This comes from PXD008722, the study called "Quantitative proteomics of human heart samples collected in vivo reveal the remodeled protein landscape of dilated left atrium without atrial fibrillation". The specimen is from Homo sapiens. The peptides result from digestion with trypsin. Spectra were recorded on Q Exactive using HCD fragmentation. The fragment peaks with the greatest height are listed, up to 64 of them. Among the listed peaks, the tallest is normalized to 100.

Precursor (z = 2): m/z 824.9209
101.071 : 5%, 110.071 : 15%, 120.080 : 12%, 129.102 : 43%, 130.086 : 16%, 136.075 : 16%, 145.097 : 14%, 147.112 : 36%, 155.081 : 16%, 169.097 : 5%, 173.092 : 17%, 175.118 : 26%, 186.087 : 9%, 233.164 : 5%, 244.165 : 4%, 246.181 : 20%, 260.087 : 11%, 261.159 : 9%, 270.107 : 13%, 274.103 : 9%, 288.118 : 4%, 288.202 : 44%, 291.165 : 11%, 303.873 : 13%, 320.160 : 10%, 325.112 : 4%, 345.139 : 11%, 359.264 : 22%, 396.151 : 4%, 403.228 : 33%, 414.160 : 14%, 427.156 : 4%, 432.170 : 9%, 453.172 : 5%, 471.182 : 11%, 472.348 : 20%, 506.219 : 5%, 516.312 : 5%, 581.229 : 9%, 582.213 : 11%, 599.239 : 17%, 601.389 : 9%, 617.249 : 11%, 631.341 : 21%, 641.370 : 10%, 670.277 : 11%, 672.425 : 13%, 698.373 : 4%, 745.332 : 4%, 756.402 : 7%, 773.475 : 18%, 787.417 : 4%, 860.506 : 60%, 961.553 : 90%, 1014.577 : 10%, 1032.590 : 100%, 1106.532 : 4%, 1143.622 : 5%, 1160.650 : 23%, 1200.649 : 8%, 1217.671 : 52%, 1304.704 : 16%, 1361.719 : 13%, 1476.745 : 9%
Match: ATN[Deamidated]GSGQATSTAELLVK (99%)
Monoisotopic mass: 1647.8315 Da
Precursor error: -2.6 ppm
Protein: Titin (TTN, Q8WZ42)
Measured neutral mass: 1647.827 Da
Residues whose order the peaks leave open: A1-T2
Fragment assignments:
  101.071 imm(Q)
  129.102 y1-H2O+
  130.086 y1-NH3+
  145.097 a2+
  147.112 y1+
  155.081 b2-H2O+
  173.092 b2+
  186.087 internal GQ
  246.181 y2+
  260.087 internal N[Deamidated]GS
  270.107 b3-H2O+
  274.103 internal TN[Deamidated]G
  288.118 b3+
  345.139 b4+
  359.264 y3+
  414.160 b5-H2O+
  432.170 b5+
  471.182 b6-H2O+
  472.348 y4+
  599.239 b7-H2O+
  601.389 y5+
  617.249 b7+
  670.277 b8-H2O+
  672.425 y6+
  773.475 y7+
  860.506 y8+
  961.553 y9+
  1014.577 y10-H2O+
  1032.590 y10+
  1143.622 y11-NH3+
  1160.650 y11+
  1200.649 y12-NH3+
  1217.671 y12+
  1304.704 y13+
  1361.719 y14+
  1476.745 y15+